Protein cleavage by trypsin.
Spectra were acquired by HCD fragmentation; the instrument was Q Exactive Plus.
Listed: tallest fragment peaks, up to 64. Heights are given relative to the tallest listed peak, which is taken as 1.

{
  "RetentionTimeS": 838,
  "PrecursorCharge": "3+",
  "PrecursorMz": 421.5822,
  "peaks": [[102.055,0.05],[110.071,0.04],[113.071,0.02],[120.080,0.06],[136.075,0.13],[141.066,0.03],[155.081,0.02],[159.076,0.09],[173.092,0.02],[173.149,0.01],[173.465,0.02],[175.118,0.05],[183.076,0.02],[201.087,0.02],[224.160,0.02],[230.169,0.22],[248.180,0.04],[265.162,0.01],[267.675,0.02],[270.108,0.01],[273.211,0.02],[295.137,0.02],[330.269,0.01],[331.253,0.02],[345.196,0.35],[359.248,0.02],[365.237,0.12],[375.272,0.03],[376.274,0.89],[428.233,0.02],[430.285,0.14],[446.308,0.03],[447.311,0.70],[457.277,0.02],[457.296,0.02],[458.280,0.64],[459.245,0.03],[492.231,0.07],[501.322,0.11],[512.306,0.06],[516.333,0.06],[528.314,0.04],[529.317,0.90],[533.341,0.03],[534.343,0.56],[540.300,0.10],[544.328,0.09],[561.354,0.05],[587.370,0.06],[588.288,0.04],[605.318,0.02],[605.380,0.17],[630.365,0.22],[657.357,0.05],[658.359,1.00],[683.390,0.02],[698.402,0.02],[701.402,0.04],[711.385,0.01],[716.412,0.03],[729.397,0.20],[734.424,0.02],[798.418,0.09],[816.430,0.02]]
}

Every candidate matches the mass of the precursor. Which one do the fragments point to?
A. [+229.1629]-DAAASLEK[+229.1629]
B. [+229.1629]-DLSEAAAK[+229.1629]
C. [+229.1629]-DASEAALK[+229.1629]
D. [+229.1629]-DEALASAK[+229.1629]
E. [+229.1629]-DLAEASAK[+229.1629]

Option E. How many b and y ions match? 2 for A, 6 for B, 2 for C, 10 for D and 13 for E.

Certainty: secure, 99%
Peak labels: {"b4": 658.359, "b3": 529.317, "y1": 376.274, "y2": 447.311, "b2": 458.280, "y3": 534.343, "b1": 345.196, "cleaved tag": 230.169, "a4": 630.365, "b5": 729.397, "y4": 605.380, "a2": 430.285, "a3": 501.322, "internal-AS": 159.076, "b6-H2O": 798.418, "y3-H2O": 516.333, "y4-H2O": 587.370, "imm(E)": 102.055, "a5": 701.402, "y5-H2O": 716.412, "internal-AS-H2O": 141.066, "internal-AE-H2O": 183.076, "b6": 816.430, "internal-AE": 201.087, "y3 2+": 267.675, "y2 2+": 224.160, "internal-AE-CO": 173.092, "y5": 734.424, "y1-NH3": 359.248, "b5-H2O": 711.385}